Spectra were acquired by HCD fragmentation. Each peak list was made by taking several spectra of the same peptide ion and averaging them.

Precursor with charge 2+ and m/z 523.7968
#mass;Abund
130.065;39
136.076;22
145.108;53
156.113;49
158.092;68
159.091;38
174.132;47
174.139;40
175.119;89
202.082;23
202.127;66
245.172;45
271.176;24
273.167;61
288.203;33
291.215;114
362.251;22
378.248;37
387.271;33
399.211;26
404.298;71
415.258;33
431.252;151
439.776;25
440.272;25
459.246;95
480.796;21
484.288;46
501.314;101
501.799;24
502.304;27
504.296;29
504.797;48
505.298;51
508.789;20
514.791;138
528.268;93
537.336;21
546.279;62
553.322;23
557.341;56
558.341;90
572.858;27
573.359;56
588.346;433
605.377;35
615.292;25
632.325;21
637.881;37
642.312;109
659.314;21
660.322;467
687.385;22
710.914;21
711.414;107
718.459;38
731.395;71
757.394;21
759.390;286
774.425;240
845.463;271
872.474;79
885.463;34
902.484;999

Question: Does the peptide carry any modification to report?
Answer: Modified: yes (an iTRAQ 4-plex tag on the N-terminus).

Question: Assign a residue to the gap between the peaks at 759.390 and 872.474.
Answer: Observed 113.084, residue mass 113.084, matched to leucine or isoleucine (L/I).

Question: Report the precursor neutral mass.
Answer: The expression (m/z − 1.00728) × 2 evaluates to 1045.579 Da.

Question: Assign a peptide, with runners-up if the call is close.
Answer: [iTRAQ4plex]-GAWSNVLR (confident, 99%)

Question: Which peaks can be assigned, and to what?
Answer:
b(5): 660.322
y(5): 588.346
b(6): 759.390
y(7): 845.463
y(6): 774.425
a(3): 431.252
precursor-18(2+): 514.791
b(5)-18: 642.312
y(4): 501.314
b(3): 459.246
b(4)-18: 528.268
y(1): 175.119
b(7): 872.474
a(6): 731.395
y(1)-17: 158.092
b(4): 546.279
b(2): 273.167
cleaved tag: 145.108
y(4)-17: 484.288
a(2): 245.172
immonium W: 159.091
y(2): 288.203
y(3): 387.271
y(2)-17: 271.176
internal-SN: 202.082
a(5): 632.325
y(6)-17: 757.394

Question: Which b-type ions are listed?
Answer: b2, b3, b4, b5, b6 and b7.

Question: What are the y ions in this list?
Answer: y1, y2, y3, y4, y5, y6 and y7.

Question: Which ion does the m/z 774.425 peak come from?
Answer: m/z 774.425 is labelled y(6), which refers to the last 6 residues (WSNVLR), charge 1+.